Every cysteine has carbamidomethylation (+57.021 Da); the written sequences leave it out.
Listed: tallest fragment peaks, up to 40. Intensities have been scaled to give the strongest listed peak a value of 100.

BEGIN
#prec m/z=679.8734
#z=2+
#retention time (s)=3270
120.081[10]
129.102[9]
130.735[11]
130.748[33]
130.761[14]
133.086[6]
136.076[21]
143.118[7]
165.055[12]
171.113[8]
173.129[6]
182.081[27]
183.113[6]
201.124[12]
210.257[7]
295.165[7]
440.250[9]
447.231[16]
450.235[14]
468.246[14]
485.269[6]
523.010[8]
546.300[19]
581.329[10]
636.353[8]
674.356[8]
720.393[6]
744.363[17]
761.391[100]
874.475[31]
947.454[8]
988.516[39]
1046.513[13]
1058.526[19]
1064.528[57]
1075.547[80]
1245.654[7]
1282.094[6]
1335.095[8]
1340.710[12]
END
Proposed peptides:
1) LGISNLSQVRASN	near certain
Modifications: none
Calculated mass: 1357.7314 Da
Intensity explained: 57%
Cleavages seen: 9 of 12
Protein match: Structural maintenance of chromosomes protein 2 (SMC2, O95347)
Residues: 49-61
Taxon: Homo sapiens
Order not shown by the fragments: R10-N13
What each peak is: 447.231 y4, 546.300 y5, 674.356 y6, 761.391 y7, 874.475 y8, 988.516 y9, 1075.547 y10, 1245.654 y12, 171.113 b2, 485.269 b5, 744.363 y7-NH3, 1058.526 y10-NH3, 468.246 b5-NH3, 581.329 b6-NH3, 143.118 a2, 173.129 internal-IS-CO, 183.113 internal-IS-H2O, 201.124 internal-IS

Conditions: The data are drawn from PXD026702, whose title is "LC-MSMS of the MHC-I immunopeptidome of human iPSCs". The sample originates from Homo sapiens. No protease was used to prepare these peptides. Mass spectrometer: Q Exactive HF.